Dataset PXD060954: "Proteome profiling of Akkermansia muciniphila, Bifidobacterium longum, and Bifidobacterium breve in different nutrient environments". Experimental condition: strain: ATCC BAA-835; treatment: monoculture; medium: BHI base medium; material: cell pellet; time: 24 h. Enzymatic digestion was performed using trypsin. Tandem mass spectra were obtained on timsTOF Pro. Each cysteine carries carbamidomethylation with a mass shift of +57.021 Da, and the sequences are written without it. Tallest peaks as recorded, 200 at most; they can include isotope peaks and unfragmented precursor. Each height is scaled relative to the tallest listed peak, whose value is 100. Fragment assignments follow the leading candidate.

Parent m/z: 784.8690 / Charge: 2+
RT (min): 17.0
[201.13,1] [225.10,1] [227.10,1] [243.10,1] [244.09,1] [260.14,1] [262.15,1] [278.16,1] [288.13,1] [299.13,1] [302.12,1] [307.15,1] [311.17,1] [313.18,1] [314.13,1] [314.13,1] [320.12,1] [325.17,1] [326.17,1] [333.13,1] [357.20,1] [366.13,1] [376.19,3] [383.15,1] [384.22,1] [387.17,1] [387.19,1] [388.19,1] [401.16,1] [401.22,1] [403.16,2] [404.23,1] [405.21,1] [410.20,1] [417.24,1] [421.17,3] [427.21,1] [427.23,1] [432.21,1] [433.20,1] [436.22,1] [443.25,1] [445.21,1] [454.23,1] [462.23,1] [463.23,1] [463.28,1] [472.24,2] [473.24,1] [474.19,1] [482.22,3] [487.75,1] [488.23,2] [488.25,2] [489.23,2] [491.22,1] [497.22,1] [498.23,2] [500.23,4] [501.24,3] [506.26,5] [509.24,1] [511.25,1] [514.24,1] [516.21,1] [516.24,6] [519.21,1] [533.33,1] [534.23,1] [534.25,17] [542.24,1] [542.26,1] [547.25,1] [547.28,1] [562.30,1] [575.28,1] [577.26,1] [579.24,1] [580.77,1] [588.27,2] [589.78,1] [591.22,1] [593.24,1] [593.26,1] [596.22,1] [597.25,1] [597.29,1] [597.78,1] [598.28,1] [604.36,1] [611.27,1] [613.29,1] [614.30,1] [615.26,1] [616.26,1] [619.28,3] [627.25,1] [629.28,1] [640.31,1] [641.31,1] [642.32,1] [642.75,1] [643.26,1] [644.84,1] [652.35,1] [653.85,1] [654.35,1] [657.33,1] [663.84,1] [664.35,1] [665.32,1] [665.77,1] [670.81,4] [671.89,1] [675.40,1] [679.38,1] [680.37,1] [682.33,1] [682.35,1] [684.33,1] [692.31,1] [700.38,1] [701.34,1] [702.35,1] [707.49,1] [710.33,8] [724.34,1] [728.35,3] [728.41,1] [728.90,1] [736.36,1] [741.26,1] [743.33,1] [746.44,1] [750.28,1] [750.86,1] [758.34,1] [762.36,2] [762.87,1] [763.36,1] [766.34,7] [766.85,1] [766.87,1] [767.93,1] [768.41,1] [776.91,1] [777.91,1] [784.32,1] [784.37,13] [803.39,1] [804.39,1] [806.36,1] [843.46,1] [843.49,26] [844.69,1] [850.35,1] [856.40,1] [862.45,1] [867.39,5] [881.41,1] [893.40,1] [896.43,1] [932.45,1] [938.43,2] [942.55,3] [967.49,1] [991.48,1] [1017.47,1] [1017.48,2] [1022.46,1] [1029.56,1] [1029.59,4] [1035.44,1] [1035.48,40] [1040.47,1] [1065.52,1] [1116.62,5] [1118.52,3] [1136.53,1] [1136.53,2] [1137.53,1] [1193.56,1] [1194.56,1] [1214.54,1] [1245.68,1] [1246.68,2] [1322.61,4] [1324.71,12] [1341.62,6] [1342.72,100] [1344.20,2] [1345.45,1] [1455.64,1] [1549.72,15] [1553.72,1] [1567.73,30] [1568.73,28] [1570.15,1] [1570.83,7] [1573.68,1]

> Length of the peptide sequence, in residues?
Its length is 14 residues.

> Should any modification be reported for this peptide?
The answer is no.

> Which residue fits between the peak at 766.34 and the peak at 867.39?
A difference of 101.05 is observed; it matches threonine (T), residue mass 101.05.

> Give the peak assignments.
262.15 → y2
320.12 → internal DFG
376.19 → b3
405.21 → a4
421.17 → internal DFGT
433.20 → b4
474.19 → y4-NH3
491.22 → y4
506.26 → a5
509.24 → y9-H2O++
516.24 → b5-H2O
534.25 → b5
588.27 → y11-H2O++
597.29 → y11++
613.29 → b6-H2O
614.30 → b6-H2O iso1
619.28 → y5
670.81 → y12++
684.33 → b7-H2O
702.35 → b7
766.34 → y6
803.39 → b8
804.39 → b8 iso1
850.35 → y7-NH3
867.39 → y7
932.45 → b9-H2O
938.43 → y8
1017.48 → y9-H2O
1035.48 → y9
1118.52 → y10-H2O
1136.53 → y10
1137.53 → y10 iso1
1193.56 → b11
1194.56 → b11 iso1
1322.61 → y12-H2O
1455.64 → y13
1568.73 → precursor

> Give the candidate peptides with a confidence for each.
LDFGTPATFQDNSR
How sure: 99%
Next best: none close